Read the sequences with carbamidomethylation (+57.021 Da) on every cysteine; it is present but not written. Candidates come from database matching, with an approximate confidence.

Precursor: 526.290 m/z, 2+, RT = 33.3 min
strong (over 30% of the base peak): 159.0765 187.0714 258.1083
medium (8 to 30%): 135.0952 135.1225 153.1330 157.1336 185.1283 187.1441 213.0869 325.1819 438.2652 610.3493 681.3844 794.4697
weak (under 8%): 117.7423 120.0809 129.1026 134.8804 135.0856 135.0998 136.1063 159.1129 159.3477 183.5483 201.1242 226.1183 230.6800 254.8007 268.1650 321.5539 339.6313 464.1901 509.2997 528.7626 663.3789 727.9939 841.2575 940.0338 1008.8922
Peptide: DAALATALGDK(+6.02) - 99%
Modifications: a heavy SILAC label on K11
Molecular formula: C38[13C]6H76N12O17
Calculated monoisotopic mass: 1050.5653 Da
Matched intensity: 72%
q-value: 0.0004
Protein match: Lamin-B1 (Lmnb1, P14733)
Position in protein: 147-157
Order not shown by the fragments: D1-A2, G9-D10
Peak assignments: 153.1330 = y1 | 325.1819 = y3 | 438.2652 = y4 | 509.2997 = y5 | 610.3493 = y6 | 681.3844 = y7 | 794.4697 = y8 | 187.0714 = b2 | 258.1083 = b3 | 135.1225 = y1-H2O | 136.1063 = y1-NH3 | 663.3789 = y7-H2O | 159.0765 = a2 | 157.1336 = internal-AL-CO | 185.1283 = internal-AL

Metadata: Taxon: Mus musculus. The sample: treatment: germ-free. Digestion: trypsin. These are HCD spectra.